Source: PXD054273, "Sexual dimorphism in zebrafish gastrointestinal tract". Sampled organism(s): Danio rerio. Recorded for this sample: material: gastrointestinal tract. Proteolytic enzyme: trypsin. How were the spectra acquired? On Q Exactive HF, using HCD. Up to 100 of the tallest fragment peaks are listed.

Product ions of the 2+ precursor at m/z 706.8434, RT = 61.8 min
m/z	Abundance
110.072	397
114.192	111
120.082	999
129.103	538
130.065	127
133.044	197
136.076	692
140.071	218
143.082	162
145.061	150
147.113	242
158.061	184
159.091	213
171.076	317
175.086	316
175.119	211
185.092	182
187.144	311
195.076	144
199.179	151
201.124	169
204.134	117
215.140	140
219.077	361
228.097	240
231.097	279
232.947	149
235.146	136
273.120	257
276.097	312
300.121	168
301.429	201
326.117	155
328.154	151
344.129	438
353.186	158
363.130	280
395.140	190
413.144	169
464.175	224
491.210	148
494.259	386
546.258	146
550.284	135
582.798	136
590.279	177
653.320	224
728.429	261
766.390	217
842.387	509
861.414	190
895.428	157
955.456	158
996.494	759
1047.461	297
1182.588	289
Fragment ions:
ion	m/z
y1	147.113
y5	653.320
y6	766.390
y7	895.428
y8	996.494
y10	1182.588
b2	231.097
y1-H2O	129.103
y10-H2O^2	582.798
b3-H2O	300.121
F immonium	120.082
Sequences that fit:
* ETSVTEIEETFK (99%)
Chemical formula: C61H97N13O25 | Calculated monoisotopic mass: 1411.6719 Da | Mass error: +0.3 ppm | Share of listed intensity explained: 28% | Bond coverage: 6 of 11 | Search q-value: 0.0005 | Protein: V-type proton ATPase subunit F (atp6v1f, Q6DRK0) | Residues: 42-53 | Measured neutral mass: 1411.672 Da | Order taken from the database: E1-T2, S3-V4, E8-F11